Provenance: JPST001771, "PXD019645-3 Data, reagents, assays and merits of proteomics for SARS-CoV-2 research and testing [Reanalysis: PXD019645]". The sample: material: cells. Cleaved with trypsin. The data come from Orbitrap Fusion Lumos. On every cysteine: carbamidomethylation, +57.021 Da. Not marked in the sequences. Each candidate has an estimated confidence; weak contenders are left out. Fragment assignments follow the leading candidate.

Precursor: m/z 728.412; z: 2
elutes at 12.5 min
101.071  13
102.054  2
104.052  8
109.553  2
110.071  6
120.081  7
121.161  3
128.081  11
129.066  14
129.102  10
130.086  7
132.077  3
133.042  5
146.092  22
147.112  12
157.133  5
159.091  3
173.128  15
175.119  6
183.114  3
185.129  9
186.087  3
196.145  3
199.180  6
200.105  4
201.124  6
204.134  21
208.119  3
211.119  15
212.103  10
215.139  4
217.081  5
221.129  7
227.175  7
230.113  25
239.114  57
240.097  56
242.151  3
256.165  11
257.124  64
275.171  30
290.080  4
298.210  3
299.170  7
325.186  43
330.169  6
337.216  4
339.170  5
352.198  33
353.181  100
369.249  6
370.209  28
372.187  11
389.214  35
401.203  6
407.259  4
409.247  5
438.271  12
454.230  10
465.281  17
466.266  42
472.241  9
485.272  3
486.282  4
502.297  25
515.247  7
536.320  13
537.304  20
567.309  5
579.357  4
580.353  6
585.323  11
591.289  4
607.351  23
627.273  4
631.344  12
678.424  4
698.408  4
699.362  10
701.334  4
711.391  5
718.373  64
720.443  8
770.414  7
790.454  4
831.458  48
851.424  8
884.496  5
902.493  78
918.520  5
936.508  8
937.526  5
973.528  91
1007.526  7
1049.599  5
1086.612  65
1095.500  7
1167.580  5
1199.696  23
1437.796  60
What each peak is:
147.112: y1
204.134: y2
275.171: y3
389.214: y4
502.297: y5
631.344: y6
718.373: y7
831.458: y8
902.493: y9
973.528: y10
1086.612: y11
1199.696: y12
257.124: b2
370.209: b3
129.102: y1-18
130.086: y1-17
372.187: y4-17
485.272: y5-17
239.114: b2-18
240.097: b2-17
352.198: b3-18
353.181: b3-17
465.281: b4-18
466.266: b4-17
536.320: b5-18
537.304: b5-17
607.351: b6-18
720.443: b7-18
936.508: b9-18
1049.599: b10-18
101.071: a1
129.066: internal-AG
157.133: internal-LA-28
173.128: internal-IS-28
183.114: internal-IS-18
185.129: internal-LA
186.087: internal-NA
199.180: internal-IL-28
201.124: internal-IS
217.081: internal-SE
227.175: internal-IL
242.151: internal-QI
256.165: internal-LAA
298.210: internal-ILA
299.170: internal-LNA
369.249: internal-ILAA
401.203: internal-AISE
102.054: imm(E)
Peptide: QQILAAISELNAGK
Conf.: 0.99
Modifications: none
Theoretical neutral mass: 1454.8093 Da
Intensity explained: 72%
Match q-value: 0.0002
Observed mass: 1454.809 Da
Order taken from the database: none